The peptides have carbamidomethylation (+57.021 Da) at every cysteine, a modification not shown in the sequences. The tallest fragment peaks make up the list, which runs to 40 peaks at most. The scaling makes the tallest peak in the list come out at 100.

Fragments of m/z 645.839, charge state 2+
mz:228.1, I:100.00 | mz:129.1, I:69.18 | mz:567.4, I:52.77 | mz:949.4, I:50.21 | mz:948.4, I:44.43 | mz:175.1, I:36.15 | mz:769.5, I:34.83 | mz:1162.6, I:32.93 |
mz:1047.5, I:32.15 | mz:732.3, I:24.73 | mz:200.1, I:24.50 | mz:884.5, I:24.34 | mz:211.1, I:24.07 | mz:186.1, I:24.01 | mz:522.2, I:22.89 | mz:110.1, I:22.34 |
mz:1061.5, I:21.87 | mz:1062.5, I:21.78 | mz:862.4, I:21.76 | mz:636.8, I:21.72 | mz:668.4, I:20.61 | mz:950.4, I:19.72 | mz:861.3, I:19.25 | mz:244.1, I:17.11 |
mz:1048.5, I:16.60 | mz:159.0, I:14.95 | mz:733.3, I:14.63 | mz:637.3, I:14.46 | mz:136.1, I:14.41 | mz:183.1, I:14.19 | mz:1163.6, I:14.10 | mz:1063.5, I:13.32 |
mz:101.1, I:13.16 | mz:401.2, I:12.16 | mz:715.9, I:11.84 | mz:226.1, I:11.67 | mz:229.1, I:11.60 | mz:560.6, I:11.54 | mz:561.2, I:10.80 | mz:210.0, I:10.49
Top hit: [Acetyl]-EGISDTRVFPK
Confidence: confident
Formula: C57H91N15O19
Calculated monoisotopic mass: 1289.6616 Da
Neutral mass: 1289.663 Da
Residues the ladder does not order: E1-G2, D5-F9, P10-K11
Fragment assignments:
mz:228.1, I:100.00, ann:n/a | mz:129.1, I:69.18, ann:y1-H2O | mz:567.4, I:52.77, ann:n/a | mz:949.4, I:50.21, ann:y8 | mz:948.4, I:44.43, ann:n/a | mz:175.1, I:36.15, ann:n/a | mz:769.5, I:34.83, ann:n/a | mz:1162.6, I:32.93, ann:n/a |
mz:1047.5, I:32.15, ann:b9 | mz:732.3, I:24.73, ann:n/a | mz:200.1, I:24.50, ann:n/a | mz:884.5, I:24.34, ann:n/a | mz:211.1, I:24.07, ann:b2-H2O | mz:186.1, I:24.01, ann:n/a | mz:522.2, I:22.89, ann:n/a | mz:110.1, I:22.34, ann:n/a |
mz:1061.5, I:21.87, ann:n/a | mz:1062.5, I:21.78, ann:y9 | mz:862.4, I:21.76, ann:y7 | mz:636.8, I:21.72, ann:p-H2O(2+) | mz:668.4, I:20.61, ann:n/a | mz:950.4, I:19.72, ann:y8 isotope | mz:861.3, I:19.25, ann:n/a | mz:244.1, I:17.11, ann:y2 |
mz:1048.5, I:16.60, ann:b9 isotope | mz:159.0, I:14.95, ann:n/a | mz:733.3, I:14.63, ann:n/a | mz:637.3, I:14.46, ann:n/a | mz:136.1, I:14.41, ann:n/a | mz:183.1, I:14.19, ann:n/a | mz:1163.6, I:14.10, ann:n/a | mz:1063.5, I:13.32, ann:y9 isotope |
mz:101.1, I:13.16, ann:n/a | mz:401.2, I:12.16, ann:b7(2+) or a4 | mz:715.9, I:11.84, ann:n/a | mz:226.1, I:11.67, ann:y2-H2O | mz:229.1, I:11.60, ann:n/a | mz:560.6, I:11.54, ann:n/a | mz:561.2, I:10.80, ann:n/a | mz:210.0, I:10.49, ann:n/a

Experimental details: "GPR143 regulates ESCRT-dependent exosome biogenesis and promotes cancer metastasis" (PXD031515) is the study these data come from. Source organism: Homo sapiens. Spectra from Q Exactive. Fragment masses are of low resolution, good to about 0.5 m/z.